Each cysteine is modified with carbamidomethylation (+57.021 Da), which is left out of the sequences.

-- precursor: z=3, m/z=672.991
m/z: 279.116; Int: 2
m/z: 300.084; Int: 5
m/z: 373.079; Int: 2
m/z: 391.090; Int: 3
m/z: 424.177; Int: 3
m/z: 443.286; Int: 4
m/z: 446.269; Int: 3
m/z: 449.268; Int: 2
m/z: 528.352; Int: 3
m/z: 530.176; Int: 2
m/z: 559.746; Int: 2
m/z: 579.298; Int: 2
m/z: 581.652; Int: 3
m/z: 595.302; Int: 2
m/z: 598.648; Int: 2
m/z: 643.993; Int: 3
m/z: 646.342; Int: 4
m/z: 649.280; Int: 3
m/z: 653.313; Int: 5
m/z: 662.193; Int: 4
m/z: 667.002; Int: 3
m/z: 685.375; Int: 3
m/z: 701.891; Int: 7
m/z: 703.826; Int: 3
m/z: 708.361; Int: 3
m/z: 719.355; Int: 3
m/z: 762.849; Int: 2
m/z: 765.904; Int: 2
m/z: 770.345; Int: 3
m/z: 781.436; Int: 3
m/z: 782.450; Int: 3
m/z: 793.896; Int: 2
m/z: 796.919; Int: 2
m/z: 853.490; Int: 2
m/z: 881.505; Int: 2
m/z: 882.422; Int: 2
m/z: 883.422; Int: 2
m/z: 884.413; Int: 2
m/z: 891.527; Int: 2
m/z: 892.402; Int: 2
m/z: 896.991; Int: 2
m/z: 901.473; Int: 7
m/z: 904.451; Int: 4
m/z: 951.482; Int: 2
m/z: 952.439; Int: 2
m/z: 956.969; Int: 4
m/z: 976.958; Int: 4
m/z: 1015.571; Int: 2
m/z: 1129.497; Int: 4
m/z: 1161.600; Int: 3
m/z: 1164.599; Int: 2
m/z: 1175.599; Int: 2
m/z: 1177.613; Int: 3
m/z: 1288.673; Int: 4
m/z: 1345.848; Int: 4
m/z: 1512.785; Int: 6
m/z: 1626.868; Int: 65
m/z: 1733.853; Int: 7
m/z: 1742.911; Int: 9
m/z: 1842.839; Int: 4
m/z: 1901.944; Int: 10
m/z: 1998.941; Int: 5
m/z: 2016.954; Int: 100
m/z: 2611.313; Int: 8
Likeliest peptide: DCDPQLLHHLCWGPLR [probable]
Formula: C88H133N27O24S2; Monoisotopic mass: 2015.9458 Da; Matched intensity: 55%; Organism: Homo sapiens; Precursor neutral mass: 2015.951 Da
Fragment matches: y7 = 901.47 | y9 = 1175.60 | y10 = 1288.67 | y13 = 1626.87 | y15 = 1901.94 | y15^2 = 951.48 | b3 = 391.09 | b15 = 1842.84 | y12-NH3 = 1512.79 | b3-H2O = 373.08 | precursor = 2016.95

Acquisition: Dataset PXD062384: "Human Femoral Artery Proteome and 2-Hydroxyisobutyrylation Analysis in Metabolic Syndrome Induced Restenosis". Sample source (organism): Homo sapiens. enzyme=trypsin. MS/MS acquired on timsTOF Pro. Note that fragments of known charge are reported as if singly charged.